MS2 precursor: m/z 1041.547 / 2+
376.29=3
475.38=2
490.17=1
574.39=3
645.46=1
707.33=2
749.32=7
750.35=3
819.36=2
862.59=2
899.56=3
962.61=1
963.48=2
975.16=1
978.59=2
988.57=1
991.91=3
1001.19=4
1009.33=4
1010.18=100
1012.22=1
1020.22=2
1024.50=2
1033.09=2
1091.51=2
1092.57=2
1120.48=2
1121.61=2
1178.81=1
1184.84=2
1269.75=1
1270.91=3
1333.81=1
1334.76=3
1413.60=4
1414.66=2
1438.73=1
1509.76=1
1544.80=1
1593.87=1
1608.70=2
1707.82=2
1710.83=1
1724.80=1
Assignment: (+229.16)-EMSGDLEEGM(+15.99)LAVVK(+229.16) 90%
Modifications: a TMT 6/10/11-plex tag on the N-terminus, oxidation on M10 and a TMT 6/10/11-plex tag on K15
Chemical formula: C83[13C]8H154N18[15N]2O30S2
Calculated mass: 2081.0790 Da
Backbone bonds with an ion: 6 of 14
Organism: Homo sapiens
Residues whose order the peaks leave open: E1-D5, L6-E8, G9-L11
Ions assigned:
mz,ion
376.29,y1
475.38,y2
574.39,y3
645.46,y4
749.32,b5
1120.48,b8
1092.57,a8
750.35,b5+i
1121.61,b8+i

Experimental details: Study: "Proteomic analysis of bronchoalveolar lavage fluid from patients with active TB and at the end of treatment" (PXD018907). The specimen is from Homo sapiens. Enzyme used for proteolysis: trypsin. Spectra from Orbitrap Fusion Lumos, fragmentation method CID. Expect fragment mass errors of up to 0.5 m/z.